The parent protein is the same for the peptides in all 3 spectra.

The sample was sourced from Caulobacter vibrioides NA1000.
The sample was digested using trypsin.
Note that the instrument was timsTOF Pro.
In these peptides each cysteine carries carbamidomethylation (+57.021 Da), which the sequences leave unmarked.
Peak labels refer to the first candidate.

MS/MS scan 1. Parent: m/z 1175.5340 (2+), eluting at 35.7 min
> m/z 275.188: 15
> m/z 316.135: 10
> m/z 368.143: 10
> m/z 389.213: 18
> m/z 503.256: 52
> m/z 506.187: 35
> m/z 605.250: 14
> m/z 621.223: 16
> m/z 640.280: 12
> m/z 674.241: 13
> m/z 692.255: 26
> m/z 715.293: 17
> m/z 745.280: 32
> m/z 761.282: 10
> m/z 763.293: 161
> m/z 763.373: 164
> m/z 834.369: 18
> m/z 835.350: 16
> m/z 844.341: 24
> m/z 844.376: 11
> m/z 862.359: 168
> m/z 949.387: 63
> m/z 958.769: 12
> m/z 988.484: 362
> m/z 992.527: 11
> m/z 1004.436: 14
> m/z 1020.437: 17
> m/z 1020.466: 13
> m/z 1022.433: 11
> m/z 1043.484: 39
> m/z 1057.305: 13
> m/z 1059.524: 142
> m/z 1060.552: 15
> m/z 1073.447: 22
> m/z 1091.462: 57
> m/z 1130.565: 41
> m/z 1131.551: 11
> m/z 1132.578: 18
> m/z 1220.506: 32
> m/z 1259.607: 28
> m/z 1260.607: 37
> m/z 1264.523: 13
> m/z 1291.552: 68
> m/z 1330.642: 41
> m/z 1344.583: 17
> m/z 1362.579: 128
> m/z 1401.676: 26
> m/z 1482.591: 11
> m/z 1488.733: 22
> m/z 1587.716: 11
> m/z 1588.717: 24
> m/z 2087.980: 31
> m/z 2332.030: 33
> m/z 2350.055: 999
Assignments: y3 389.213 | y4 503.256 | b5 506.187 | b6 621.223 | b7-H2O 674.241 | b7 692.255 | b8-H2O 745.280 | b8 763.293 | y6 763.373 | a9 834.369 | b9-H2O 844.341 | b9 862.359 | b10 949.387 | y8 988.484 | b11 1020.437 | y9 1059.524 | b12-H2O 1073.447 | b12 1091.462 | y10 1130.565 | b13 1220.506 | y11 1259.607 | y11 isotope 1260.607 | b14 1291.552 | y12 1330.642 | b15-H2O 1344.583 | b15 1362.579 | y13 1401.676 | y14 1488.733 | b17 1587.716 | y21 2087.980 | prec 2350.055
Leading candidate: DFGGEDAAVSAAEAAPQPYNDVR, confident, 99%

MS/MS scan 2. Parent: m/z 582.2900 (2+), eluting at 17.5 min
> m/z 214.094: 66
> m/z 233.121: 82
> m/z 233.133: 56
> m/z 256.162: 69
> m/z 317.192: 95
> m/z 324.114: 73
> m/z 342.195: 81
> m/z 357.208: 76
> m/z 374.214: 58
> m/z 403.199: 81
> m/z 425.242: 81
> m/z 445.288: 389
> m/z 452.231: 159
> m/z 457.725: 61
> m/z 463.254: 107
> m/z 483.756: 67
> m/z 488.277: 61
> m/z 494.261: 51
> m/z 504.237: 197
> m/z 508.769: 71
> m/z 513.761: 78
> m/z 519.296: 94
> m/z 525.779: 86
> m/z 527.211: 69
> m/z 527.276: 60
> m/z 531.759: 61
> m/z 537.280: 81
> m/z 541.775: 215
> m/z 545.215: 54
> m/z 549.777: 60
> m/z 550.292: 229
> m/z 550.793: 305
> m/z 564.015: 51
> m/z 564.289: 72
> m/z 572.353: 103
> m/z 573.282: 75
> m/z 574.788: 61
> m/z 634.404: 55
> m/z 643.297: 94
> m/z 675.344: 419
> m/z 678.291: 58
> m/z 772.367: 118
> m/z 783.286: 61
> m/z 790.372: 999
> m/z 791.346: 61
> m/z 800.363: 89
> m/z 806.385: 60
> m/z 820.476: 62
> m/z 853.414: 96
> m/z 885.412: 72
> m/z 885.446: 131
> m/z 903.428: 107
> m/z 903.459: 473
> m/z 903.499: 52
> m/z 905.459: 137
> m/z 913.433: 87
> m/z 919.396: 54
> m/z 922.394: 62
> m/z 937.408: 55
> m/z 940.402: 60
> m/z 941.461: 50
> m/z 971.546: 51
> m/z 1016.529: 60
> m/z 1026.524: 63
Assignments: a2 233.133 | y3 317.192 | b3 374.214 | b4-CH4SO 425.242 | y4 445.288 | y8²⁺ 452.231 | y9²⁺ 508.769 | prec-CH4SO²⁺ 550.292 | prec-CH4SO²⁺ isotope 550.793 | prec-H2O²⁺ 573.282 | y6 675.344 | y7-H2O 772.367 | y7 790.372 | y8-H2O 885.446 | y8 903.459 | y9 1016.529
Leading candidate: M(ox)LIDDDKAAR, confident, 99%

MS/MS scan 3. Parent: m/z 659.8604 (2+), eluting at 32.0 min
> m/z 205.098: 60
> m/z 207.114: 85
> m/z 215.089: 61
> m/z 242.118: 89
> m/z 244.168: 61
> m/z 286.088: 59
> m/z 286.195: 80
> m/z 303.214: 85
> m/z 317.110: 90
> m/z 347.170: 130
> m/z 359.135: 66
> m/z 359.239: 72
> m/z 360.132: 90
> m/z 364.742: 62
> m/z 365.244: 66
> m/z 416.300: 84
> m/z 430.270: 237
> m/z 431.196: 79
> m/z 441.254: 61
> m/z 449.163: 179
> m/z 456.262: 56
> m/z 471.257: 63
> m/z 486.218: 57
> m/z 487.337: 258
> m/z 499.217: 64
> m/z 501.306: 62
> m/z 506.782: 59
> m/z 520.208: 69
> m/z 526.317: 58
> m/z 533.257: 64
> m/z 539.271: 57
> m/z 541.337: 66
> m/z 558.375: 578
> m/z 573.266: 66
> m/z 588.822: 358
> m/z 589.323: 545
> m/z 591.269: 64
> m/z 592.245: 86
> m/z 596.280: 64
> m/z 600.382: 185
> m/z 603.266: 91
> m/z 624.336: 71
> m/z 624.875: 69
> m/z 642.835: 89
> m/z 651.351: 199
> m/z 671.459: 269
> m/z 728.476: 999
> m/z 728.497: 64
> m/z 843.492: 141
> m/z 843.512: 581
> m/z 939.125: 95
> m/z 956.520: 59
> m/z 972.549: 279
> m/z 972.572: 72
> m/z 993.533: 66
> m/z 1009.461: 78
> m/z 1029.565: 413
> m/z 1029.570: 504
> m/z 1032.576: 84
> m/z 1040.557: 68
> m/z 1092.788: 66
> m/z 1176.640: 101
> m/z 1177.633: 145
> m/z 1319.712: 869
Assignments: int. FG 205.098 | y2 303.214 | b4 347.170 | y7²⁺ 364.742 | y3 416.300 | y4 487.337 | y10-NH3²⁺ 506.782 | y5-NH3 541.337 | y5 558.375 | y11²⁺ 588.822 | y12²⁺ 624.336 | prec-NH3²⁺ 651.351 | y6 671.459 | y7 728.476 | y8 843.512 | y9 972.549 | y10 1029.570 | y11 1176.640 | y11 isotope 1177.633
Leading candidate: AAFGEDGLAALRK, confident, 99%

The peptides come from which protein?
Uncharacterized protein (CCNA_02436, A0A0H3CC34).

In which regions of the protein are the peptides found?
MLIDDDKAAR (1-10), DFGGEDAAVSAAEAAPQPYNDVR (32-54), AAFGEDGLAALRK (105-117).

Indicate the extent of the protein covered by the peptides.
46 out of 149 residues (31%).